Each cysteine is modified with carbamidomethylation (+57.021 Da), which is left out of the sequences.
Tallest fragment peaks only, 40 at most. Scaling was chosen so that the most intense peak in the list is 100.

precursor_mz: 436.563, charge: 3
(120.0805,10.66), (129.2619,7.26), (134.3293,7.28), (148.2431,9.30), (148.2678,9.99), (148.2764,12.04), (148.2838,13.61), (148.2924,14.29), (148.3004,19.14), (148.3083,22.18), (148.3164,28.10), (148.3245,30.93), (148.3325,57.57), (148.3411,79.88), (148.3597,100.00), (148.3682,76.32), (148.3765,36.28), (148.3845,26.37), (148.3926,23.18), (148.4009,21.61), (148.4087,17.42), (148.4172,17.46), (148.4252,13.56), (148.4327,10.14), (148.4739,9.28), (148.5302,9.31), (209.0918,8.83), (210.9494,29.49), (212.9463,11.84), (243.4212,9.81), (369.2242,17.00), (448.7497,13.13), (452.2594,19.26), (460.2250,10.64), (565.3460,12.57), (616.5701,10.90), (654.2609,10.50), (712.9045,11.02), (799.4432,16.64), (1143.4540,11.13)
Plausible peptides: unassigned
Observed mass: 1306.667 Da

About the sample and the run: The study covers Saccharomyces cerevisiae and Homo sapiens. Recorded for this sample: extract: phosphopeptides (Fe(III)-IMAC enrichment). Tandem mass spectra were obtained on Orbitrap Fusion Lumos.